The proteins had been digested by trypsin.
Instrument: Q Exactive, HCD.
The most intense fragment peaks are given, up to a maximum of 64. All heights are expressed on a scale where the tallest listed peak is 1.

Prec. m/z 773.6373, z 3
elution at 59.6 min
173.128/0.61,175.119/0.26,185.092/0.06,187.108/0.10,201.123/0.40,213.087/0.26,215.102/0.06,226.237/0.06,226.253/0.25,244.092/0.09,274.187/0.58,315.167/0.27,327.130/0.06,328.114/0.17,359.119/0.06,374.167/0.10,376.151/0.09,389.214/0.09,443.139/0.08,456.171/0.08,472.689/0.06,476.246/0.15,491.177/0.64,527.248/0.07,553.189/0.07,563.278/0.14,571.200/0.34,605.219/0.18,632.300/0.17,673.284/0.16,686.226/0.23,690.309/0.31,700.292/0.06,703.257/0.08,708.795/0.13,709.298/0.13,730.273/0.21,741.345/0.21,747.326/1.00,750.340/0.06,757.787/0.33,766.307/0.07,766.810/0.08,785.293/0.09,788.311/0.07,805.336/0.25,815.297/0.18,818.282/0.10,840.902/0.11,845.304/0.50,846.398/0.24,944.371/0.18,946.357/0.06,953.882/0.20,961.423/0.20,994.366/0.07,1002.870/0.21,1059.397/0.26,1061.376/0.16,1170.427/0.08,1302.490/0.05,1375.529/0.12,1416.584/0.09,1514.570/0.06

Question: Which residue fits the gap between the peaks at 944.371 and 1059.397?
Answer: The distance between the peaks is 115.026, which fits the residue mass of aspartate (D), 115.027.

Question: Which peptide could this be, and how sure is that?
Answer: SLNPDYDPDDQDVDS[+79.9663]SSDVR
Posterior probability: 95%

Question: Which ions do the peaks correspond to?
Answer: 175.119 y(1), 274.187 y(2), 389.214 y(3), 476.246 y(4), 563.278 y(5), 730.273 y(6), 845.304 y(7), 944.371 y(8), 472.689 y(8)++, 1059.397 y(9), 1302.490 y(11), 1514.570 y(13), 757.787 y(13)++, 815.297 y(14)++, 1002.870 y(17)++, 201.123 b(2), 315.167 b(3), 527.248 b(5), 690.309 b(6), 805.336 b(7), 1375.529 b(12), 632.300 y(6)-H3PO4, 747.326 y(7)-H3PO4, 374.167 y(7)-H3PO4++, 846.398 y(8)-H3PO4, 961.423 y(9)-H3PO4, 1170.427 y(10)-NH3, 1416.584 y(13)-H3PO4, 708.795 y(13)-H3PO4++, 766.307 y(14)-H3PO4++, 953.882 y(17)-H3PO4++, 994.366 y(17)-NH3++, 673.284 b(6)-NH3, 788.311 b(7)-NH3, 173.128 a(2), 185.092 int PD-CO, 187.108 int DV-CO, 213.087 int PD, 215.102 int DV, 244.092 int DQ, 327.130 int NPD, 328.114 int DPD, 359.119 int DDQ, 376.151 int PDY, 443.139 int DPDD, 456.171 int PDDQ, 491.177 int PDYD, 571.200 int PDDQD, 703.257 int PDYDPD, 709.298 y(13)-H3PO4++ 13C, 766.810 y(14)-H3PO4++ 13C

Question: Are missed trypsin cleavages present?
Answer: None were missed.